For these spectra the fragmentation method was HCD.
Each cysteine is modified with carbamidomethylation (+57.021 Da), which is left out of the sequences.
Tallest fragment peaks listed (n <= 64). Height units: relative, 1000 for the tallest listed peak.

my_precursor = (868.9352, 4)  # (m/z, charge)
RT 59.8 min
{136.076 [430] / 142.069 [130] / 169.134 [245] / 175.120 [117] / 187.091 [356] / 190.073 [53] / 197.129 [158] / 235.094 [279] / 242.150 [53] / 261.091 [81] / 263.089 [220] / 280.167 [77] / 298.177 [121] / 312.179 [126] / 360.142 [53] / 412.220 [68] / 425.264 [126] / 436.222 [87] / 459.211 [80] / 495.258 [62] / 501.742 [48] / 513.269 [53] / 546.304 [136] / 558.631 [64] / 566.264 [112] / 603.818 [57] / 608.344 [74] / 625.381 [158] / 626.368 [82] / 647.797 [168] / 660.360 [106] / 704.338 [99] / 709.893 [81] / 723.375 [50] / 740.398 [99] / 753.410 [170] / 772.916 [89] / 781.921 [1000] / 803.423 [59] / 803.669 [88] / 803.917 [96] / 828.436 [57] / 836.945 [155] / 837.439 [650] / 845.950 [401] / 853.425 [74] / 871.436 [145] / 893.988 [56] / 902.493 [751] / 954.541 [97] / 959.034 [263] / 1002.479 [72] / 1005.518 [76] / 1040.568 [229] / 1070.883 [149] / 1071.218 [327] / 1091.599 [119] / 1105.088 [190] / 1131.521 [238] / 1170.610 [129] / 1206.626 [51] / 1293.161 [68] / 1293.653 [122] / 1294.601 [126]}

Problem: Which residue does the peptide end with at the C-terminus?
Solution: R = arginine.

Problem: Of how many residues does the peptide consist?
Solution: The peptide is 31 residues long.

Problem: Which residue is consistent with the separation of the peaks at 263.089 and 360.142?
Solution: The distance between the peaks is 97.053, which fits the residue mass of proline (P), 97.053.

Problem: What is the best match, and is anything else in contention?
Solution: MMPVTGGTINMMEYLLQGSVLDHSLESLIHR
P(correct): 99%

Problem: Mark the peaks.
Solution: 136.076: immonium Y, 169.134: internal-PV-CO, 175.120: y1, 197.129: internal-PV, 235.094: a2, 242.150: internal-LQ, 261.091: internal-ME, 263.089: b2, 280.167: internal-PVT-H2O, 298.177: internal-PVT, 312.179: y2, 360.142: b3, 412.220: internal-PVTGG, 425.264: y3, 459.211: b4, 513.269: internal-PVTGGT, 546.304: y9++, 603.818: y10++, 625.381: y5, 660.360: y11++, 709.893: y12++, 753.410: y13++, 772.916: y14-H2O++, 781.921: y14++, 836.945: y15-H2O++, 837.439: y15-NH3++, 845.950: y15++, 893.988: y16-NH3++, 902.493: y16++, 954.541: y8, 959.034: y17++, 1002.479: b10, 1005.518: y27+++, 1040.568: y18++, 1070.883: y29+++, 1071.218: y29+++ M+1, 1091.599: y9, 1105.088: y19++, 1170.610: y20++, 1206.626: y10, 1293.161: y22++, 1293.653: y22++ M+1, 1294.601: b24-H2O++